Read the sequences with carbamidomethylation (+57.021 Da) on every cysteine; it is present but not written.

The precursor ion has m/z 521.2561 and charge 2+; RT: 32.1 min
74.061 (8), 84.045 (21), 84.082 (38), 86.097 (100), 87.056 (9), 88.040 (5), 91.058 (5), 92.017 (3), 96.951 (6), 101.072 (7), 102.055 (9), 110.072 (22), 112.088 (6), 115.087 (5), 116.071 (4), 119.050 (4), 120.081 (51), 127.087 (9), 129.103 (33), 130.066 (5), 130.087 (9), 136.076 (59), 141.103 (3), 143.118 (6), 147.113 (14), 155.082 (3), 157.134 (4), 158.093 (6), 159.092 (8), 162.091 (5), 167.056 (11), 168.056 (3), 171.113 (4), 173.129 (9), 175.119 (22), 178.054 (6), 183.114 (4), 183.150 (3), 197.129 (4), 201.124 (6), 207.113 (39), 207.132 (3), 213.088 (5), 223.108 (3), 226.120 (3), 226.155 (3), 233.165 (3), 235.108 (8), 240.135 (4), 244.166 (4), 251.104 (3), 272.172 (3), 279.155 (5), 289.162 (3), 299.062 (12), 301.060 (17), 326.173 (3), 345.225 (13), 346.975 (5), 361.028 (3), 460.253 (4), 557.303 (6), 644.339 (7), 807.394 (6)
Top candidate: SFYSPDLGR 99%
Mods: none | Chemical formula: C47H68N12O15 | Precursor error: +4.7 ppm | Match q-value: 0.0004 | Residues whose order the peaks leave open: S1-F2, L7-G8
Interpreted peaks:
175.119 y1
345.225 y3
460.253 y4
557.303 y5
279.155 y5²⁺
644.339 y6
807.394 y7
235.108 b2
158.093 y1-NH3
207.113 a2
143.118 int(LG-CO)
171.113 int(LG)
213.088 int(PD)
223.108 int(YS-CO)
251.104 int(YS)
326.173 int(PDL)
86.097 Imm-L/I
88.040 Imm-D
112.088 Imm-R-NH3
120.081 Imm-F
136.076 Imm-Y

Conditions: enzyme=trypsin. Peptide fragmentation: HCD.